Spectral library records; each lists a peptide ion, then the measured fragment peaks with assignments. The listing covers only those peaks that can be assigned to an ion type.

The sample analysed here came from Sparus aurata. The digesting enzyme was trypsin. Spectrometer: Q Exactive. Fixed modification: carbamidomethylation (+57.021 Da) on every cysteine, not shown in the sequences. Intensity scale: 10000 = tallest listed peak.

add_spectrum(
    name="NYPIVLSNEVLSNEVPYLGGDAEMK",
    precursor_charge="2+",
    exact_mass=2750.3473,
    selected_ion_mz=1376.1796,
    m_z=[1080.502, 707.301, 211.144, 310.212, 1509.681, 1623.784, 587.321, 1179.568, 375.166, 250.118, 820.387, 478.233, 1062.495, 1622.776, 2052.954, 423.296, 278.113, 650.279, 1422.650, 803.359, 488.250, 278.152, 700.401, 430.193, 1013.492, 603.277, 2051.965, 471.224, 570.292, 444.209, 2165.037, 1721.828, 1129.591, 374.207, 343.160, 559.323, 983.455],
    intensity=[10000, 2908, 2137, 2129, 1729, 1584, 1451, 1182, 1181, 1170, 1168, 1064, 950, 942, 841, 839, 826, 792, 776, 769, 634, 623, 593, 567, 565, 515, 506, 489, 470, 451, 421, 414, 407, 342, 339, 327, 322],
    ion=["y10", "y7", "int PI", "int PIV", "y14", "y15 iso1", "b5", "y11", "b3", "a2", "y8", "y4", "y10-H2O", "y15", "y19 iso1", "int PIVL", "b2", "y6", "y13", "y8-NH3", "b4", "y2", "b6", "int SNEV", "b9-NH3", "int PYLGGD", "y19", "b4-NH3", "b5-NH3", "int LSNE", "y20", "y16", "b10", "int YPI", "int NEV", "a5", "y9"]
)
Confidence: high

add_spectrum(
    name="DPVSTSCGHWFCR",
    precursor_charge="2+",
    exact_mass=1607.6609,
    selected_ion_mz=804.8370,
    m_z=[1297.519, 213.086, 1210.485, 1109.438, 185.091, 482.219, 862.375, 312.154, 294.144, 1022.407, 335.149],
    intensity=[10000, 9449, 5529, 5515, 4702, 4615, 4190, 4109, 4066, 2933, 2487],
    ion=["y10", "b2", "y9", "y8", "a2", "y3", "y6", "b3", "b3-H2O", "y7", "y2"]
)
Confidence: high